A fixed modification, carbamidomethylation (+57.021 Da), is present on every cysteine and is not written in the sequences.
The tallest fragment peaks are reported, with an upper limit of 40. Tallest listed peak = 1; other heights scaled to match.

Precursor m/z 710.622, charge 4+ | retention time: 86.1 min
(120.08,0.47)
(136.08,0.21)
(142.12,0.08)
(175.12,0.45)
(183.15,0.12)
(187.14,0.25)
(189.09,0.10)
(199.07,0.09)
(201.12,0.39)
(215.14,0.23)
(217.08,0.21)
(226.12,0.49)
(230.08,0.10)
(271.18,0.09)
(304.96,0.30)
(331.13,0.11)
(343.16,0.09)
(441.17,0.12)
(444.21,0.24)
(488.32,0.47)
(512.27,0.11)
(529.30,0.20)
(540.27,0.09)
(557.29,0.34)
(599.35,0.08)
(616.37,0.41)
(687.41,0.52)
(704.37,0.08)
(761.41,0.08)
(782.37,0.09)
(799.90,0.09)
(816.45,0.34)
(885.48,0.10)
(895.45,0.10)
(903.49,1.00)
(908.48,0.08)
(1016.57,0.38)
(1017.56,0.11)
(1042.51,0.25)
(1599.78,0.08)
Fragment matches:
- y1 +R, 175.12
- y4 +SIL, 488.32
- y5 +Q, 616.37
- y6 +A, 687.41
- y7 +E, 816.45
- y8 +S, 903.49
- y9 +L, 1016.57
- b2 +LT, 215.14
- b4 +DN, 444.21
- b5 +I, 557.29
- b6 +F, 704.37
- b14++, 799.90
- y2-NH3, 271.18
- y5-NH3, 599.35
- y8-H2O, 885.48
- b5-NH3, 540.27
- a2, 187.14
- a5, 529.30
- int(ST), 189.09
- int(TD-H2O), 199.07
- int(LS), 201.12
- int(TD), 217.08
- int(PQ), 226.12
- int(DN), 230.08
- int(TDN), 331.13
- int(DNI), 343.16
- int(HSTD), 441.17
- immonium F, 120.08
Top hit: LTDNIFLEVLHSTDPQLSEAQSILR
Chance of being right: 99%
PTMs: none
Share of listed intensity explained: 82%
Protein: Deoxynucleoside triphosphate triphosphohydrolase SAMHD1 (Samhd1, Q60710)
Neutral mass: 2838.459 Da

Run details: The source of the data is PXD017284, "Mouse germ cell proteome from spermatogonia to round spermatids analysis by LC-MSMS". The sample under study is from Mus musculus. Proteins were cut into peptides with trypsin. MS2 spectra: HCD, acquired on Q Exactive HF.